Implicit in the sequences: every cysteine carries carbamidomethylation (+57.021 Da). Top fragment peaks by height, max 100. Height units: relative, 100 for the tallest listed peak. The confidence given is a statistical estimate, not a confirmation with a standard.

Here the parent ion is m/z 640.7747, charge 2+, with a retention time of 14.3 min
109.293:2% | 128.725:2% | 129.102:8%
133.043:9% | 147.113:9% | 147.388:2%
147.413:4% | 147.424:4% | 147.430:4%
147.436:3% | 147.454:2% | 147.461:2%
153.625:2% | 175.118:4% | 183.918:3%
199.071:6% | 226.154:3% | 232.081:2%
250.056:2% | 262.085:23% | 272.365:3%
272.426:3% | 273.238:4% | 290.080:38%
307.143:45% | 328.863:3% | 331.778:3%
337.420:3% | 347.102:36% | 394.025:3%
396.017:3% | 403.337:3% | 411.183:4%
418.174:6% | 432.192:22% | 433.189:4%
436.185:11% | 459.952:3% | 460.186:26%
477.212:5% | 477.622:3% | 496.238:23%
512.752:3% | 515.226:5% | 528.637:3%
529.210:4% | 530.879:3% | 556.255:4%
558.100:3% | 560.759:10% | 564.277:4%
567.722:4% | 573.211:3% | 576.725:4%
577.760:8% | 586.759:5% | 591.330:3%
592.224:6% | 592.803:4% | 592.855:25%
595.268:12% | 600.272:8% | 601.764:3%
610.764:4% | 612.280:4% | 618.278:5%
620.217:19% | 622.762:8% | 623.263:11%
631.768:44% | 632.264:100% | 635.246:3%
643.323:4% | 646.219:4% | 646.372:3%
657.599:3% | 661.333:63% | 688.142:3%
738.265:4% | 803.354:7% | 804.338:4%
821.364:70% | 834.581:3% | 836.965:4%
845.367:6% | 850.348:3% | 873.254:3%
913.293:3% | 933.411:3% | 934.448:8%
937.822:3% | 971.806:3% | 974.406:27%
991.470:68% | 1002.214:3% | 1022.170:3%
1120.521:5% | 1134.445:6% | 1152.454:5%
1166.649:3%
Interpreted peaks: 147.113 (y1 +K); 307.143 (y2 +C); 436.185 (y3 +E); 564.277 (y4 +K); 661.333 (y5 +P); 821.364 (y6 +C); 411.183 (y6++); 934.448 (y7 +L); 991.470 (y8 +G); 496.238 (y8++); 1120.521 (y9 +E); 560.759 (y9++); 290.080 (b2 +CE); 347.102 (b3 +G); 460.186 (b4 +L); 620.217 (b5 +C); 845.367 (b7 +PK); 974.406 (b8 +E); 1134.445 (b9 +C); 567.722 (b9++); 129.102 (y1-H2O); 418.174 (y3-H2O); 643.323 (y5-H2O); 803.354 (y6-H2O); 804.338 (y6-NH3); 133.043 (a1); 262.085 (a2); 432.192 (a4); 592.224 (a5); 631.768 (precursor-H2O++); 632.264 (precursor-NH3++); 226.154 (internal PK); 515.226 (internal CPKE)
First choice: CEGLCPKECK
Probability: 99%
Elemental formula: C50H85N15O18S3; Monoisotopic mass: 1279.5359 Da; Explained intensity: 72%; Bonds covered: 9 of 9; Observed mass: 1279.535 Da; Residues the ladder does not order: none

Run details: Sample details: run type: standard. Fragmented using HCD. The sample consists of synthetic peptides.